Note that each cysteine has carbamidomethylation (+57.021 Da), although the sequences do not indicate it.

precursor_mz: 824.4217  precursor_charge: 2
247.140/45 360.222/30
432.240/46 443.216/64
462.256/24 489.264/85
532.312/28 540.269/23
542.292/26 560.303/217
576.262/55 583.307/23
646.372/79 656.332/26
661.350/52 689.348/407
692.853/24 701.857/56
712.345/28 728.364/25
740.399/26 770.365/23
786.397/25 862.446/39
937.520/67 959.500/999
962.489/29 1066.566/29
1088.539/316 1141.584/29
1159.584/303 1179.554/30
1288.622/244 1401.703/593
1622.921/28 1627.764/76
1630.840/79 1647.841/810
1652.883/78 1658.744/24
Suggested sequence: FVIEAEPSETIGDLK, 0.99
Mods: none
Elemental formula: C74H118N16O26
Calculated monoisotopic mass: 1646.8403 Da
Intensity explained: 84%
Protein: UV excision repair protein RAD23 (PDIGIT_LOCUS3976, A0A9W4U8V3)
Species: Periconia digitata
Measured neutral mass: 1646.829 Da
Matched peaks:
b2 247.140
b3 360.222
y4 432.240
b4 489.264
a5 532.312
b5-H2O 542.292
b5 560.303
y6 646.372
a6 661.350
b6 689.348
y13-NH3 2+ 692.853
b7 786.397
y8 862.446
y9 959.500
y10 1088.539
y11-H2O 1141.584
y11 1159.584
y12 1288.622
y13 1401.703
precursor 1647.841

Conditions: The sample comes from Periconia digitata. Protein digestion was performed with trypsin. Data were collected on timsTOF Pro.